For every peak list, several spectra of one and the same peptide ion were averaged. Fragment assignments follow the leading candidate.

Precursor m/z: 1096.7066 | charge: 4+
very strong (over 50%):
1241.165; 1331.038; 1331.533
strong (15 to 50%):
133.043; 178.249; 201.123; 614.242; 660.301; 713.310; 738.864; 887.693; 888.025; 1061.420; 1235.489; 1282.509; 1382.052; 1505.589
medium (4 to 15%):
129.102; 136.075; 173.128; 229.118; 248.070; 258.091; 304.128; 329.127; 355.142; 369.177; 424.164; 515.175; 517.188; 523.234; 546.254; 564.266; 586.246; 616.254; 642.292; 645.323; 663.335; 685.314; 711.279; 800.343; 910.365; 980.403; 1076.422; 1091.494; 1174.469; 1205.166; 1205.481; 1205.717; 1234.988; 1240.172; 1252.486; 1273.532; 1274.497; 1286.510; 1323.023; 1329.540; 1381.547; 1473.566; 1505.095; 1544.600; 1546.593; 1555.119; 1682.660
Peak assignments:
711.28 y6
1473.57 y12
1544.60 y13 +A
1282.51 y21++
1331.04 y22++ +P
887.69 y22+++
1381.55 y23++ +T
1505.10 y25++ +SC[Carbamidomethyl]
1241.17 y31+++
229.12 b2 +VE
663.34 b6
369.18 b4-H2O
645.32 b6-H2O
201.12 a2
355.14 internal PPC[Carbamidomethyl]
515.18 internal PPC[Carbamidomethyl]C[Carbamidomethyl]
517.19 internal PC[Carbamidomethyl]C[Carbamidomethyl]V
614.24 internal PPC[Carbamidomethyl]C[Carbamidomethyl]V
616.25 internal PC[Carbamidomethyl]C[Carbamidomethyl]VV
713.31 internal PPC[Carbamidomethyl]C[Carbamidomethyl]VV
133.04 immonium C(cam)
136.08 immonium Y
888.03 y22+++ isotope
1331.53 y22++ isotope
1382.05 y23++ isotope
Proposed peptide: VEGTYLPPC[Carbamidomethyl]C[Carbamidomethyl]VVSC[Carbamidomethyl]TPPSC[Carbamidomethyl]C[Carbamidomethyl]QLHHAQASC[Carbamidomethyl]C[Carbamidomethyl]RPSYC[Carbamidomethyl]GQ, 90%
Mods: carbamidomethylation on C9, carbamidomethylation on C10, carbamidomethylation on C14, carbamidomethylation on C19, carbamidomethylation on C20, carbamidomethylation on C29, carbamidomethylation on C30 and carbamidomethylation on C35 | Chemical formula: C178H275N55O59S8 | Bond coverage: 9 of 36 | Stretches of unproven order: V1-E2, G3-L6, P7-V12, S13-C14, P17-H24, Q26-R31, P32-Q37

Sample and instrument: This sample is of Homo sapiens origin. Fragmentation was carried out by HCD.